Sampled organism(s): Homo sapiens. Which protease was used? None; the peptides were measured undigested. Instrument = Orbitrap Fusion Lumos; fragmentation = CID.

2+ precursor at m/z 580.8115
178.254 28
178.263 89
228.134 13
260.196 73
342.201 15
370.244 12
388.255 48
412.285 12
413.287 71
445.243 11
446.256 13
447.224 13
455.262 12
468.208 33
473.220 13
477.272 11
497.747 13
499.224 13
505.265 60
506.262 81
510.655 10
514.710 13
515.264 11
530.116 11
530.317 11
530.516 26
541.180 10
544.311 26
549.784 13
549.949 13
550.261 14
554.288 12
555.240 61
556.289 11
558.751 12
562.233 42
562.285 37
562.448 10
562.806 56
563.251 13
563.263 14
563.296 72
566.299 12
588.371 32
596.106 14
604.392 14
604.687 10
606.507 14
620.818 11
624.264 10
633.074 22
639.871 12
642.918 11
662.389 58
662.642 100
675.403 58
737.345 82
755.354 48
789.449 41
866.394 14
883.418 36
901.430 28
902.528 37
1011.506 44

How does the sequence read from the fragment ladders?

The uncharged mass of the precursor at m/z 580.8115 (2+) is 1159.608 Da.

The y series goes from the C-terminus, and its starting value is water plus a proton (19.018):
y2 260.196: +241.178 = tentatively K + L/I, order unknown
y3 388.255: +128.059 = Q
y5 588.371: +200.116 = tentatively L/I + S, or T + V, order unknown
y6 675.403: +87.032 = S
y7 789.449: +114.046 = N
y8 902.528: +113.079 = L/I
What remains between the final y ion and the whole peptide (MH+)? 258.09 = maybe E + E

The steps fix <258.09>LNS<200.116>Q<241.178>, where a mass stands for residues that they leave open. Read L as L or I.

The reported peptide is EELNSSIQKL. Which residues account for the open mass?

EE weighs 258.085, for the gap of 258.09.
SI weighs 200.116, for the gap of 200.116.
KL weighs 241.179, for the gap of 241.178.
Peptide mass: 1159.608 Da (calculated).

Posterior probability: 99%
Fragment assignments: 260.196 (y2), 370.244 (y3-18), 388.255 (y3), 468.208 (b4-18), 506.262 (b9-18^2+), 515.264 (b9^2+), 555.240 (b5-18), 588.371 (y5), 675.403 (y6), 755.354 (b7-18), 789.449 (y7), 883.418 (b8-18), 901.430 (b8), 902.528 (y8), 1011.506 (b9-18)